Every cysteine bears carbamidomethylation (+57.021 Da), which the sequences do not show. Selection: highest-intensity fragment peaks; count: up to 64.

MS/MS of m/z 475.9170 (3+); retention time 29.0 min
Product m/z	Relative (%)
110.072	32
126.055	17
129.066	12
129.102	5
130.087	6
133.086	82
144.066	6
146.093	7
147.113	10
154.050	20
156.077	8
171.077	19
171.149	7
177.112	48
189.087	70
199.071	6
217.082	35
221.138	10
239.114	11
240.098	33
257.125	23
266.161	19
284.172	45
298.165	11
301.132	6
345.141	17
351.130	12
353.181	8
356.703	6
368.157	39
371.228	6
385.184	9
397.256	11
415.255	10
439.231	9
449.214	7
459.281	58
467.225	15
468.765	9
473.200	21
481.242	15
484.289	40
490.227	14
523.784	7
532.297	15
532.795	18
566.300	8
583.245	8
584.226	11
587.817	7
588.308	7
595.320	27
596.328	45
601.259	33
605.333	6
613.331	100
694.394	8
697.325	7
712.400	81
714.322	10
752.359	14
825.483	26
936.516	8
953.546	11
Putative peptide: SQ(+0.98)QQQLVESLHK [very high]
Monoisotopic mass: 1424.7260 Da
Protein's organism: Homo sapiens
Observed mass: 1424.729 Da
Order not shown by the fragments: S1-Q2
Assignments:
147.113 y(1) +K
284.172 y(2) +H
397.256 y(3) +L
484.289 y(4) +S
613.331 y(5) +E
712.400 y(6) +V
356.703 y(6)++
825.483 y(7) +L
953.546 y(8) +Q
605.333 y(10)++ +QQ
217.082 b(2) +SQ(+0.98)
345.141 b(3) +Q
473.200 b(4) +Q
601.259 b(5) +Q
129.102 y(1)-H2O
130.087 y(1)-NH3
266.161 y(2)-H2O
595.320 y(5)-H2O
298.165 y(5)-H2O++
694.394 y(6)-H2O
936.516 y(8)-NH3
468.765 y(8)-NH3++
532.297 y(9)-H2O++
532.795 y(9)-NH3++
596.328 y(10)-H2O++
199.071 b(2)-H2O
583.245 b(5)-H2O
584.226 b(5)-NH3
189.087 a(2)
257.125 internal QQ
385.184 internal QQQ
467.225 internal ESLH
110.072 Imm-H

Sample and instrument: organism=Homo sapiens. Proteolytic enzyme: trypsin. Spectra were acquired by HCD fragmentation.